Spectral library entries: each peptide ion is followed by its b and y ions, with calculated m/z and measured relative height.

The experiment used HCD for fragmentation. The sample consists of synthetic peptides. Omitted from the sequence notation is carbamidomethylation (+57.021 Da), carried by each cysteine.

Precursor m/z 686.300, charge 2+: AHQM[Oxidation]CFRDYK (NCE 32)
(209.1033 | 1.00) [b2+]
(650.7817 | 0.46) [y9++]
(310.1761 | 0.40) [y2+]
(1163.4972 | 0.39) [y8+]
(1035.4386 | 0.24) [y7+]
(337.1619 | 0.23) [b3+]
(147.1128 | 0.14) [y1+]
(1062.4244 | 0.13) [b8+]
(888.4033 | 0.13) [y6+]

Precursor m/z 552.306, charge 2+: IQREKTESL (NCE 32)
(495.7644 | 1.00) [y8++]
(443.2431 | 0.74) [b7++]
(486.7591 | 0.71) [b8++]
(655.3886 | 0.70) [b5+]
(219.1339 | 0.67) [y2+]
(885.4789 | 0.65) [b7+]
(990.5214 | 0.35) [y8+]
(862.4629 | 0.26) [y7+]
(378.7218 | 0.25) [b6++]
(756.4363 | 0.23) [b6+]
(132.1019 | 0.20) [y1+]
(972.5109 | 0.18) [b8+]
(242.1499 | 0.16) [b2+]
(527.2936 | 0.15) [b4+]
(398.2510 | 0.15) [b3+]
(577.3192 | 0.07) [y5+]

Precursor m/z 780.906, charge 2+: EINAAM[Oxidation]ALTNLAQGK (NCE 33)
(731.4046 | 1.00) [y7+]
(915.5258 | 0.92) [y9+]
(1133.5983 | 0.82) [y11+]
(1062.5612 | 0.66) [y10+]
(844.4887 | 0.63) [y8+]
(403.2299 | 0.63) [y4+]
(204.1343 | 0.63) [y2+]
(357.1768 | 0.50) [b3+]
(332.1928 | 0.42) [y3+]
(243.1339 | 0.37) [b2+]
(630.3569 | 0.37) [y6+]
(428.2140 | 0.27) [b4+]
(516.3140 | 0.26) [y5+]
(1204.6354 | 0.21) [y12+]
(567.3028 | 0.18) [y11++]
(1318.6783 | 0.16) [y13+]
(499.2511 | 0.14) [b5+]
(147.1128 | 0.12) [y1+]
(717.3236 | 0.10) [b7+]
(646.2865 | 0.07) [b6+]
(531.7842 | 0.06) [y10++]
(830.4077 | 0.04) [b8+]
(1158.5823 | 0.04) [b11+]
(931.4553 | 0.03) [b9+]
(659.8428 | 0.03) [y13++]
(716.3848 | 0.02) [y14++]
(602.8214 | 0.01) [y12++]